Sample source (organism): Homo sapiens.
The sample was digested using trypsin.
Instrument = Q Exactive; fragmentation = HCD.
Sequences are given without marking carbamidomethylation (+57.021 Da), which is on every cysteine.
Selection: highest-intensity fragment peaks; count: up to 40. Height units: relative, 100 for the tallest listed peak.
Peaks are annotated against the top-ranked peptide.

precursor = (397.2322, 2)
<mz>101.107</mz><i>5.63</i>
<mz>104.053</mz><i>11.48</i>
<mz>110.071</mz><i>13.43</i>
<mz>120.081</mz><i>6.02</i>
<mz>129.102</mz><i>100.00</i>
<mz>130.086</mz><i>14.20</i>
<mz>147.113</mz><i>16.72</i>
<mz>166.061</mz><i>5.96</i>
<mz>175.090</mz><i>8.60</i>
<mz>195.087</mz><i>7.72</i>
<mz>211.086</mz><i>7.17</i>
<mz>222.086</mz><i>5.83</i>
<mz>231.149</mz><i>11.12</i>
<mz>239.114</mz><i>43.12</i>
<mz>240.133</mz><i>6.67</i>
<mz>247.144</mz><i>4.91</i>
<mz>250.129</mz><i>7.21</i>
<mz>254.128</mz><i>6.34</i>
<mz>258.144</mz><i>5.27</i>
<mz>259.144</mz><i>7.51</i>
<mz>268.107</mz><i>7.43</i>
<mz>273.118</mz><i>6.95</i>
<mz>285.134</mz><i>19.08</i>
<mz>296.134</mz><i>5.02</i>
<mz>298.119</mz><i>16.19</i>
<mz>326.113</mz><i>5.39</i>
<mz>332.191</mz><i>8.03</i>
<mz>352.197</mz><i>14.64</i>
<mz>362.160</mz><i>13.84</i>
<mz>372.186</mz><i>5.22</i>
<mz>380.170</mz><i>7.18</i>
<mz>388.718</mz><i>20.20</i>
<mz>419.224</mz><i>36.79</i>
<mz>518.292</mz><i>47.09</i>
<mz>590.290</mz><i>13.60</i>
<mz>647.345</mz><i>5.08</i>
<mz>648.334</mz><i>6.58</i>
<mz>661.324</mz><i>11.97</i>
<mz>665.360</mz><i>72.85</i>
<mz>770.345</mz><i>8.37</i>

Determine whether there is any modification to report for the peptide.
None.

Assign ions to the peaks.
y1 (147.113), y3 (332.191), y4 (419.224), y5 (518.292), y6 (665.360), b6 (647.345), y1-H2O (129.102), y1-NH3 (130.086), y2-NH3 (258.144), y6-NH3 (648.334), b2-NH3 (259.144), a1 (101.107), prec-NH3^2+ (388.718), int. FV (247.144), int. SGQ (273.118), int. VSGQ (372.186), imm F (120.081)

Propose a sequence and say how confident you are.
  KFVSGQK - very strong, 99%

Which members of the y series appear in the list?
y1, y3, y4, y5 and y6.

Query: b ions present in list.
b6.

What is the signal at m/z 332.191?
m/z 332.191 is assigned as y3, that is, the last 3 residues (GQK), charge 1+.